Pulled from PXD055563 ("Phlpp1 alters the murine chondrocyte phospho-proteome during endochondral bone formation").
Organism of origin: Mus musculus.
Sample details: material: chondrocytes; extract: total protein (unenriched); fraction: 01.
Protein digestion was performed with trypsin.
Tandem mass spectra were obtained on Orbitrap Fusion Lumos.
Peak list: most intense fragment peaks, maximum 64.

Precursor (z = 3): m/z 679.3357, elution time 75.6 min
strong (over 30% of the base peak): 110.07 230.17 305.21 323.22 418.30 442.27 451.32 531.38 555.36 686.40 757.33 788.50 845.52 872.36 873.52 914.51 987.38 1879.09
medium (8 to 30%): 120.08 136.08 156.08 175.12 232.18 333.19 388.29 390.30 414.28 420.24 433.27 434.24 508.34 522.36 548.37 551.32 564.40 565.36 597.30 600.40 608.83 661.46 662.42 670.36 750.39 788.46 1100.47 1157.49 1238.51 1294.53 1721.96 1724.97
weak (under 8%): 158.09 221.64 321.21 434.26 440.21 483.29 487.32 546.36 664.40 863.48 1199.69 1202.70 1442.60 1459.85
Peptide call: (tmtpro)-LLMM(ox)AGIDNC(cam)YTSAR
Est. probability: 0.95
Other contenders: none found
Error: -0.4 ppm
Matched intensity: 27%
Cleavages seen: 8 of 14
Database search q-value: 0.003
Protein match: Small ribosomal subunit protein uS5 (Rps2, Q3TL20)
Organism: Mus musculus
Neutral mass: 2034.985 Da
Peak identities:
- immonium Y, 136.08
- y1-17, 158.09
- y1, 175.12
- cleaved tag, 305.21
- y3, 333.19
- a1, 390.30
- b1, 418.30
- y4, 434.24
- b2, 531.38
- y5, 597.30
- b3, 662.42
- y6, 757.33
- b6-64, 873.52